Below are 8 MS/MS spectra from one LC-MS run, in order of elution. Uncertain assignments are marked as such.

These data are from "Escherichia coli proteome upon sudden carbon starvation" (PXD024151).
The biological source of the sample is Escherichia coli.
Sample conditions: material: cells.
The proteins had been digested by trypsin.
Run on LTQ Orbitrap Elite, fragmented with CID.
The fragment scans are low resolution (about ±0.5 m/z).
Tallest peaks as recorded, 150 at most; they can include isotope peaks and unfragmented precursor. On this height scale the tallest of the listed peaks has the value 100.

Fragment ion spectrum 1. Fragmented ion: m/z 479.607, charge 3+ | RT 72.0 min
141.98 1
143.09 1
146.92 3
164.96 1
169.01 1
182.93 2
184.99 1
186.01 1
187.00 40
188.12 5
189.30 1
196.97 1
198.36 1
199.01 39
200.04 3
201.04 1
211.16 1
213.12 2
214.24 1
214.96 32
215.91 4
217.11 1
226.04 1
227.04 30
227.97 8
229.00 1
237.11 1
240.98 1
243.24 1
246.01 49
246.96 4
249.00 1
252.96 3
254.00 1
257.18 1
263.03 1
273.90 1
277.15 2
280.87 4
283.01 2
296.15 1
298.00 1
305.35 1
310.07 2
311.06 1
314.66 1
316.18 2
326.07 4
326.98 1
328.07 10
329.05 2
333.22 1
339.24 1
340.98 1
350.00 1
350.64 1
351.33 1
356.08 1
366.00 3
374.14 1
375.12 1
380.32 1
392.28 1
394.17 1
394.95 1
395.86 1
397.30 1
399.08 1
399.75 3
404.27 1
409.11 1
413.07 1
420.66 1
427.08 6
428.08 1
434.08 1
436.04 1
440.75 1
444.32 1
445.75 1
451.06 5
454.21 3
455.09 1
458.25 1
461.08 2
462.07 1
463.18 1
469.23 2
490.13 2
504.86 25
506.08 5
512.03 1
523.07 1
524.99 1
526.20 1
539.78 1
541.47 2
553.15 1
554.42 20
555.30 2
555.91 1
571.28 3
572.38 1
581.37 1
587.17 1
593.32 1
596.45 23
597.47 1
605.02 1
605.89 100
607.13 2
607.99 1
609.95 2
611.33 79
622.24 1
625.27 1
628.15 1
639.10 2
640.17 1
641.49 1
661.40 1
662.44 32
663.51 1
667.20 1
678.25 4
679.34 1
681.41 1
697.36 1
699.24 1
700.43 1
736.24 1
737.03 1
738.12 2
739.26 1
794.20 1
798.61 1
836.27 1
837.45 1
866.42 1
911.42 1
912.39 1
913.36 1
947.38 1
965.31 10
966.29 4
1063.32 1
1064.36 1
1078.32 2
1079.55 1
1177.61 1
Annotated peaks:
y1 146.92
a2 199.01
b2 227.04
y2 246.01
a3 328.07
y7++ 399.75
y10++ 541.47
y5-NH3 554.42
y5-NH3 iso1 555.30
y5 571.28
y5 iso1 572.38
b11++ 596.45
y11++ 605.89
b6 639.10
b6 iso1 640.17
y12++ 662.44
Peptide call: ILEN[-17.0265]GEVKPLDVK
Probability: 0.70
Other possibilities: none of these [0.30]

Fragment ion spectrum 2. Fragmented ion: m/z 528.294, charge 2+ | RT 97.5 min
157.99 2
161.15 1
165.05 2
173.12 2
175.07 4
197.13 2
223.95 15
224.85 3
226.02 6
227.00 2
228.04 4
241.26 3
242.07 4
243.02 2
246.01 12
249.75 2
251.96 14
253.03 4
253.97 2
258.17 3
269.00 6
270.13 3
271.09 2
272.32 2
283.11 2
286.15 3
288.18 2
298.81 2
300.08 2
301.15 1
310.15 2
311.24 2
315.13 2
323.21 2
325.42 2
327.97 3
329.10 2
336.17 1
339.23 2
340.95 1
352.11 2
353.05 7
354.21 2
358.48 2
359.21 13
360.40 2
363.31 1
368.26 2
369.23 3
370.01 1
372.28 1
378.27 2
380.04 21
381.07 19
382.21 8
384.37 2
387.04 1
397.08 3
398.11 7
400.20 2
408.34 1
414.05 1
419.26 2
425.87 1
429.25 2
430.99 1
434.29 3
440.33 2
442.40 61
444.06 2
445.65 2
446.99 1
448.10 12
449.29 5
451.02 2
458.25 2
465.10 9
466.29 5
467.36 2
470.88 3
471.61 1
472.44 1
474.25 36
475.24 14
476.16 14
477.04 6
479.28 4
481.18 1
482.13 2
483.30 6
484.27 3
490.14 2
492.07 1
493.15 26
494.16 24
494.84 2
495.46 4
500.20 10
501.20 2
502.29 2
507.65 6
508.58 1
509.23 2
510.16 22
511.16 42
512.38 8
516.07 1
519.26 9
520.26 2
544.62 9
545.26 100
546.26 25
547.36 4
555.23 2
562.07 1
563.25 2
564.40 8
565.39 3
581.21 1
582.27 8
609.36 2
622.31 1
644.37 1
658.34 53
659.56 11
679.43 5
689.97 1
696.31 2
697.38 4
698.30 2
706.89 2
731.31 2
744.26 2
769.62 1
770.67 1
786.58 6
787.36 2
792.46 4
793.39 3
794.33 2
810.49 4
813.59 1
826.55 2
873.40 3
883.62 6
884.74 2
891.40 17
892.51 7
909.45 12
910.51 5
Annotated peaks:
a3 242.07
y2 246.01
b3-H2O 251.96
y3 359.21
y3 iso1 360.40
b4-H2O 380.04
b4 398.11
y8++ 442.40
y4 474.25
y4 iso1 475.24
b5-H2O 493.15
b5 511.16
precursor-H2O++ 519.26
y5 545.26
y5 iso1 546.26
b6 582.27
y6 658.34
b9-H2O 891.40
b9-H2O iso1 892.51
b9 909.45
b9 iso1 910.51
Peptide call: N[+0.9840]GPQLADLVK
Probability: 0.99
PTMs: deamidation on N1
Source protein: Glutamate--tRNA ligase (gltX, Q8XBN2)
Protein positions: 336-345

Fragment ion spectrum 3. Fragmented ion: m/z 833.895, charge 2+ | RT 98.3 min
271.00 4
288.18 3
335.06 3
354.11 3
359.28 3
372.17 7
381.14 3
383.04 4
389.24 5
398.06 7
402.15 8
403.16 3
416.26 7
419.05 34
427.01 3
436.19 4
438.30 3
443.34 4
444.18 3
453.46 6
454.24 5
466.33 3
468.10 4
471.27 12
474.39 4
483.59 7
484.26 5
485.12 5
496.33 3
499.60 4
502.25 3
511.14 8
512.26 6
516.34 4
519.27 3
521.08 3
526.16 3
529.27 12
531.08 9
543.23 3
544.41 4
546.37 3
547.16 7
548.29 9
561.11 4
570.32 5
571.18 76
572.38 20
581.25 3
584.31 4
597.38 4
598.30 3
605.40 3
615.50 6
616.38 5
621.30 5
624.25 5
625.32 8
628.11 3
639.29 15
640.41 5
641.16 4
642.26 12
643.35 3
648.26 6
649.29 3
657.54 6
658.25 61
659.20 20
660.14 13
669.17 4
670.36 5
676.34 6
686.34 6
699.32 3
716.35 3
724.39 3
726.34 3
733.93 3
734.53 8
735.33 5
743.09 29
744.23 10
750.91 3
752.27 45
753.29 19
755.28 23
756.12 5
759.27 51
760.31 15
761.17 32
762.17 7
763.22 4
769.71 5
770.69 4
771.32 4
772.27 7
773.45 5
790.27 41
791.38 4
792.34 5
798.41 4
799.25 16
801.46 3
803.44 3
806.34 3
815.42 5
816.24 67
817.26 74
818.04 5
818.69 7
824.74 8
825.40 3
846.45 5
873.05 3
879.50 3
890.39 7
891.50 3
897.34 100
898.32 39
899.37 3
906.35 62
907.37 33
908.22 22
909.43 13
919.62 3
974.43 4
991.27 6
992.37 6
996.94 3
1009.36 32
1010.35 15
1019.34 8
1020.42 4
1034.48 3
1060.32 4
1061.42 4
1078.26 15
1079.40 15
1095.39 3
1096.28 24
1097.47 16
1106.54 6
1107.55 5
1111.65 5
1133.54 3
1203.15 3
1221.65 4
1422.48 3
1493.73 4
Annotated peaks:
b5 561.11
y5 571.18
y5 iso1 572.38
y6-NH3 641.16
y6 658.25
y6 iso1 659.20
b7-H2O 743.09
b7-H2O iso1 744.23
y7 759.27
y7 iso1 760.31
b7 761.17
b7 iso1 762.17
precursor-H2O++ 824.74
y8 906.35
y8 iso1 907.37
b9-H2O 991.27
b9-NH3 992.37
b9 1009.36
b9 iso1 1010.35
y9 1019.34
y9 iso1 1020.42
b10-H2O 1078.26
b10 1096.28
b10 iso1 1097.47
y10 1106.54
Peptide call: N[-17.0265]GYQDSLFTSPEVAR
Probability: 0.30
Other possibilities: NGYQ[-17.0265]DSLFTSPEVAR [0.10]; none of these [0.60]
Localization is not certain.

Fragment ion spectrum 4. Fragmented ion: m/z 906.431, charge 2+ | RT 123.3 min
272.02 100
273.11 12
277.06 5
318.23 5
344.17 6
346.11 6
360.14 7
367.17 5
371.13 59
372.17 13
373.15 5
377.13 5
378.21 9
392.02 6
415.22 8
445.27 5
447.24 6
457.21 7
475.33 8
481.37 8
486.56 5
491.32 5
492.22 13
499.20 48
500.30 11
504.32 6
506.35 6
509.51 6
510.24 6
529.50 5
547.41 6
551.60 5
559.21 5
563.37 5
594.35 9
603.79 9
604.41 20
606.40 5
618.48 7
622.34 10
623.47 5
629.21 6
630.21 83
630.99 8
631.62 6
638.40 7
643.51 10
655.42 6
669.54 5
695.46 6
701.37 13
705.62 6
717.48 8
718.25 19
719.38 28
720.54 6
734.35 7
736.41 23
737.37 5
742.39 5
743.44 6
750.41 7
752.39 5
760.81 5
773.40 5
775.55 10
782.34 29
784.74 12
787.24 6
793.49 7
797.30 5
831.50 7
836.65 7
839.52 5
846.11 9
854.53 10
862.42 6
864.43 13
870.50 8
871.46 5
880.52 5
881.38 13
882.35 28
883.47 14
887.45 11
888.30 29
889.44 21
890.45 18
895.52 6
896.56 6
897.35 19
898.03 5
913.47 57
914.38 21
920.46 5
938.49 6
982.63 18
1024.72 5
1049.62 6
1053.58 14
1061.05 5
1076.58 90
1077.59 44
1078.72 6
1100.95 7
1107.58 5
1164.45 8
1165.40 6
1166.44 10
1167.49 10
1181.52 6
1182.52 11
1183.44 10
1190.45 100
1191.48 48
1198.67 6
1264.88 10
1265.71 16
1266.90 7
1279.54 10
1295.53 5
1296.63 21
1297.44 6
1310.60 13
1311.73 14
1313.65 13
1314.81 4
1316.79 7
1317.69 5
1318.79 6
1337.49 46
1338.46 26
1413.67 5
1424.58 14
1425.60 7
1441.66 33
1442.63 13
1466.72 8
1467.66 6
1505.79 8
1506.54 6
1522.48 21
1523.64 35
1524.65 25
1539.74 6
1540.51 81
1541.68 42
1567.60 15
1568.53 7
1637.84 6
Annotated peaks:
y2 272.02
b3 346.11
y3 371.13
y3 iso1 372.17
y4 499.20
y4 iso1 500.30
y5 630.21
b6-H2O 718.25
y13++ 784.74
b7-NH3 882.35
b7-NH3 iso1 883.47
precursor-H2O++ 897.35
y8 913.47
y8 iso1 914.38
y9 1076.58
y9 iso1 1077.59
b10-H2O 1164.45
b10 1182.52
b10 iso1 1183.44
y10 1190.45
y10 iso1 1191.48
b11-H2O 1295.53
y11 1337.49
y11 iso1 1338.46
b12-NH3 1424.58
b12-NH3 iso1 1425.60
b12 1441.66
b12 iso1 1442.63
b13-H2O 1522.48
b13 1540.51
b13 iso1 1541.68
y13 1567.60
y13 iso1 1568.53
Peptide call: LMTEFNYN[-17.0265]SVMQVPR
Probability: 0.60
Other possibilities: none of these [0.40]

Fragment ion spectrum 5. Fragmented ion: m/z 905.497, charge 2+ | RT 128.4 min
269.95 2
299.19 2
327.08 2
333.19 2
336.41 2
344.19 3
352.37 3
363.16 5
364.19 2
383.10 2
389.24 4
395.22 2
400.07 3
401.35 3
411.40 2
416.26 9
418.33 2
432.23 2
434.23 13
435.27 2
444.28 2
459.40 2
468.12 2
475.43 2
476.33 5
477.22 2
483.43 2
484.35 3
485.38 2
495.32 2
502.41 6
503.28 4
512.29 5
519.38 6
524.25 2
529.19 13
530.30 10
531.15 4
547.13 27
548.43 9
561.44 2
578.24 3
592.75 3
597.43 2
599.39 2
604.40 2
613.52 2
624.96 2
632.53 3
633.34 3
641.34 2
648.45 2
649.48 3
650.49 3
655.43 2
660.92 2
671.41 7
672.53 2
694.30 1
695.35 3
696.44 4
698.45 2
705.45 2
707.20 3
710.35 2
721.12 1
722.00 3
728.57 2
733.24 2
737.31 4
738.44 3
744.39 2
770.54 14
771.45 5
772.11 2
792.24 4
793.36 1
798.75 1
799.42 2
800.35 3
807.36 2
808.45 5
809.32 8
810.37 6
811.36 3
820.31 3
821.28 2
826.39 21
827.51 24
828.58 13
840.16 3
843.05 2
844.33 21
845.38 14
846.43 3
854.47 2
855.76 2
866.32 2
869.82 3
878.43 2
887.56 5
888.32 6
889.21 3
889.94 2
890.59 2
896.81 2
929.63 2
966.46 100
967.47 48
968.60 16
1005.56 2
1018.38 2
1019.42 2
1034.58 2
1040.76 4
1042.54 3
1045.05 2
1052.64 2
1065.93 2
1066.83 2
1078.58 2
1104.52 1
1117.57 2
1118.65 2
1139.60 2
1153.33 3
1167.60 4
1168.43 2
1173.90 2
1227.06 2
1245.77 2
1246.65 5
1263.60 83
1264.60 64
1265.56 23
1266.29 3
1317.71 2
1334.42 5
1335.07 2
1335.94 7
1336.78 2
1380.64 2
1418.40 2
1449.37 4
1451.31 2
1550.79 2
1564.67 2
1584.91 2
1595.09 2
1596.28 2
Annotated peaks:
b4 476.33
b4 iso1 477.22
b5-H2O 529.19
b5 547.13
y6 671.41
y6 iso1 672.53
y7 770.54
y7 iso1 771.45
b8-H2O 826.39
b8-NH3 827.51
b8-NH3 iso1 828.58
b8 844.33
b8 iso1 845.38
y9 966.46
y9 iso1 967.47
b11 1139.60
y12-NH3 1246.65
y12 1263.60
y12 iso1 1264.60
y13-NH3 1317.71
b15 1564.67
Peptide call: ITFNAPTVPVVNN[-17.0265]VDVK
Probability: 0.35
Other possibilities: ITFNAPTVPVVN[-17.0265]NVDVK [0.35]; none of these [0.30]
Localization is not certain.

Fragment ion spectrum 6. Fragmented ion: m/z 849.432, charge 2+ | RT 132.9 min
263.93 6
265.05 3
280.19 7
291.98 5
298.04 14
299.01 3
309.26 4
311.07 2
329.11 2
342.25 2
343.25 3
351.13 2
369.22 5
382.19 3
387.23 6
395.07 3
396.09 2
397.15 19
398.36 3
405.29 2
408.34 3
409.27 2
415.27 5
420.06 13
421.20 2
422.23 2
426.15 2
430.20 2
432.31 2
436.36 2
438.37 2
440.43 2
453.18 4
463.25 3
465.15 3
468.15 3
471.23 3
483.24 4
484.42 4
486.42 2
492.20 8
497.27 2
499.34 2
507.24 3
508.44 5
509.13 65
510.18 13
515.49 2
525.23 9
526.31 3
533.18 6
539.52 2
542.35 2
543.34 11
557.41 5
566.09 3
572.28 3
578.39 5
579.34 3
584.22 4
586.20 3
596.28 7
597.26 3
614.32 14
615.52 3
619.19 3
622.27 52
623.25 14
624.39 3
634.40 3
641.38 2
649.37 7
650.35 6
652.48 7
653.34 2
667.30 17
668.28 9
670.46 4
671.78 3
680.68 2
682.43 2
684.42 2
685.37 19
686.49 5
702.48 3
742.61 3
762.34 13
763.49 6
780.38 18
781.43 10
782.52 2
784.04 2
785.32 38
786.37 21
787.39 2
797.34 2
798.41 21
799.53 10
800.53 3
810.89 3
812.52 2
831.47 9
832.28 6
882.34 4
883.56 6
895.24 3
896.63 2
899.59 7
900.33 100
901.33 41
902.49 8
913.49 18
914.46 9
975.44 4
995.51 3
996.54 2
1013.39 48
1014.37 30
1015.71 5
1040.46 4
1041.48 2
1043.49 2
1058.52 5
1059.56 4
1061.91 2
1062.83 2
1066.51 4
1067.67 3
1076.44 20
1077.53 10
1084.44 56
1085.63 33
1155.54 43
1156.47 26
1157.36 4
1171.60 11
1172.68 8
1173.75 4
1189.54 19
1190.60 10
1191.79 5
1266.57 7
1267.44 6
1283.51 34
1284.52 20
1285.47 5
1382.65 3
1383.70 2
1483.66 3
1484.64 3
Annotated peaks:
b3-H2O 298.04
a4 387.23
y4 395.07
b4-H2O 397.15
b4 415.27
y5 509.13
y5 iso1 510.18
b5-H2O 525.23
b5 543.34
b6-H2O 596.28
b6 614.32
b6 iso1 615.52
y6 622.27
y6 iso1 623.25
b7-H2O 667.30
b7 685.37
b7 iso1 686.49
b8-H2O 780.38
y7 785.32
y7 iso1 786.37
b8 798.41
b8 iso1 799.53
y8-H2O 882.34
y8 900.33
y8 iso1 901.33
b9 913.49
b9 iso1 914.46
y9 1013.39
y9 iso1 1014.37
b10-H2O 1058.52
y10-H2O 1066.51
y10-H2O iso1 1067.67
b10 1076.44
b10 iso1 1077.53
y10 1084.44
y10 iso1 1085.63
y11 1155.54
y11 iso1 1156.47
b11-H2O 1171.60
b11-H2O iso1 1172.68
b11 1189.54
b11 iso1 1190.60
y12 1283.51
y12 iso1 1284.52
y13 1382.65
y13 iso1 1383.70
y14 1483.66
Peptide call: ITTVQAAIDYINGHQ[-17.0265]A
Probability: 0.40
Other possibilities: ITTVQAAIDYIN[-17.0265]GHQA [0.35]; none of these [0.25]
Localization is not certain.

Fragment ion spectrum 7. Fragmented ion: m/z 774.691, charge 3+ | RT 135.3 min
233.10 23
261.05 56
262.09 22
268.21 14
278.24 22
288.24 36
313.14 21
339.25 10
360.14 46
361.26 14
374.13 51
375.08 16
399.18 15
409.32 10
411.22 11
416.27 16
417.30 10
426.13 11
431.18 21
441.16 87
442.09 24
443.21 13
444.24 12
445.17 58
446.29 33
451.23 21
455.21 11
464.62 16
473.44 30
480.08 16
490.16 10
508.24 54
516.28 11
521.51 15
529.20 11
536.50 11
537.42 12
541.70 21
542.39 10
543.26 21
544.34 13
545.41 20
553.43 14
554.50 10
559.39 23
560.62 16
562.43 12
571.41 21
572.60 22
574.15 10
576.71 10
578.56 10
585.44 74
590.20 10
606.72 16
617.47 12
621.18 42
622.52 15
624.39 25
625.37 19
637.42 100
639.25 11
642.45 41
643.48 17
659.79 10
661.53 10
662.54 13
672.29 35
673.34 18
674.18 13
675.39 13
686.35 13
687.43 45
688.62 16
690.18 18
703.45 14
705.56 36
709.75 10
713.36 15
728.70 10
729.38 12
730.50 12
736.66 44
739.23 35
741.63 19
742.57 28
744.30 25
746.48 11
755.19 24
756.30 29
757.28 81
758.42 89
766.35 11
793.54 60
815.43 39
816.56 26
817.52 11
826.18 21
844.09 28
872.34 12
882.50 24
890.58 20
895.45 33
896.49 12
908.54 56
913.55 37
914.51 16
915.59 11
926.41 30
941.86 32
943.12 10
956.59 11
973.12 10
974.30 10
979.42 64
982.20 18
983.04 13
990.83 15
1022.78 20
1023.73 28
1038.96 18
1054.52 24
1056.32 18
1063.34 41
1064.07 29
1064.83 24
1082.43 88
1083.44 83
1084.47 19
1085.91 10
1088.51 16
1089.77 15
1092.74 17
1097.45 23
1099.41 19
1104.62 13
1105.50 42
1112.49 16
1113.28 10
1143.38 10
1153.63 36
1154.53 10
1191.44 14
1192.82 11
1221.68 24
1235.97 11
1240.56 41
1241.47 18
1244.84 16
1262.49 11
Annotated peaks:
b3 360.14
b3 iso1 361.26
y3 441.16
y3 iso1 442.09
b4-H2O 455.21
y10++ 541.70
b10++ 585.44
b11++ 621.18
y5-H2O 639.25
b6 672.29
b6 iso1 673.34
y6 744.30
y7 815.43
y7 iso1 816.56
b18++ 941.86
y18++ 982.20
y19++ 1063.34
y10 1082.43
b20++ 1088.51
y11 1153.63
y11 iso1 1154.53
b11 1240.56
b11 iso1 1241.47
Peptide call: VPYIAQVMNDAPAVASTDYMK with a potassium ion in place of a proton (+37.956 Da); the site is not settled
Probability: 0.90
Source protein: Pyruvate dehydrogenase E1 component (aceE, P0AFG9)
Protein positions: 786-806

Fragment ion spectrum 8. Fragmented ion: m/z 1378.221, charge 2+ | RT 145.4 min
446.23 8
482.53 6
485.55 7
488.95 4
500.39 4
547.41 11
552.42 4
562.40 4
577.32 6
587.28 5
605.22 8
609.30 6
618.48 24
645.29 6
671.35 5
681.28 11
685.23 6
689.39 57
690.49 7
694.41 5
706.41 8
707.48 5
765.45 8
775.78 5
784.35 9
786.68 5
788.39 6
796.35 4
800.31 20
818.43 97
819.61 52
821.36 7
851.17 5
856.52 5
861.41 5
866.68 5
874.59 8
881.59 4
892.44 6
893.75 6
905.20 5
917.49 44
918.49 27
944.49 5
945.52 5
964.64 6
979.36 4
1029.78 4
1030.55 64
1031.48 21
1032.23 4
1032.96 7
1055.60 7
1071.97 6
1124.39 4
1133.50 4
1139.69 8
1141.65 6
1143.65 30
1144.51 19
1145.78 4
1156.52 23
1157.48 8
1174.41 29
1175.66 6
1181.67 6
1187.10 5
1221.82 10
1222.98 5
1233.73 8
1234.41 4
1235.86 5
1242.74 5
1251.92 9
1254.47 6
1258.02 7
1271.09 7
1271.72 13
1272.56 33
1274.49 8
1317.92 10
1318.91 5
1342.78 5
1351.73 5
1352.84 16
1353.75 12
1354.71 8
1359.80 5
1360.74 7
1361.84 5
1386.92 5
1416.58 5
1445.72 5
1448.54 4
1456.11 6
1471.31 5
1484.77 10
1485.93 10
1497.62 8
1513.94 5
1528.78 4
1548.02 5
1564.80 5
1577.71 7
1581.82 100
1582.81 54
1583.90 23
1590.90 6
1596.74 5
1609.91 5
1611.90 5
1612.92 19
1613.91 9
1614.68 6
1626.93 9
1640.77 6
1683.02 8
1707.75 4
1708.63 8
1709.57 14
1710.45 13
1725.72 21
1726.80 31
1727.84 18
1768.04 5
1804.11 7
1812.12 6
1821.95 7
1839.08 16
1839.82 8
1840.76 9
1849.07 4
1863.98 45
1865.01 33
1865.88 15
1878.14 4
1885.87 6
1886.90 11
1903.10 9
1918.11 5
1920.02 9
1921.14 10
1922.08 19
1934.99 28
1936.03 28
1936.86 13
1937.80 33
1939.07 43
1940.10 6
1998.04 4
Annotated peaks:
y4 446.23
y5 547.41
a5 577.32
b5-H2O 587.28
b5 605.22
y6 618.48
y7-H2O 671.35
y7 689.39
y7 iso1 690.49
b6 706.41
b6 iso1 707.48
y8-H2O 800.31
y8 818.43
y8 iso1 819.61
b7 821.36
b8 892.44
y9 917.49
y9 iso1 918.49
y10 1030.55
y10 iso1 1031.48
y11 1143.65
y11 iso1 1144.51
b11-H2O 1156.52
b11 1174.41
y23++ 1221.82
b12-NH3 1254.47
y12 1271.72
y24++ 1272.56
y14 1484.77
y14 iso1 1485.93
y15-NH3 1564.80
y15 1581.82
y15 iso1 1582.81
b16-H2O 1707.75
b16 1725.72
b17-NH3 1821.95
y18 1863.98
y18 iso1 1865.01
b18-H2O 1920.02
b18-H2O iso1 1921.14
y19 1934.99
y19 iso1 1936.03
b18 1937.80
Peptide call: LVTYQTDAN[-17.0265]GQPVNQILVEAATDIAK
Probability: 0.65
Other possibilities: LVTYQTDANGQ[-17.0265]PVNQILVEAATDIAK [0.10]; none of these [0.25]
Localization is not certain.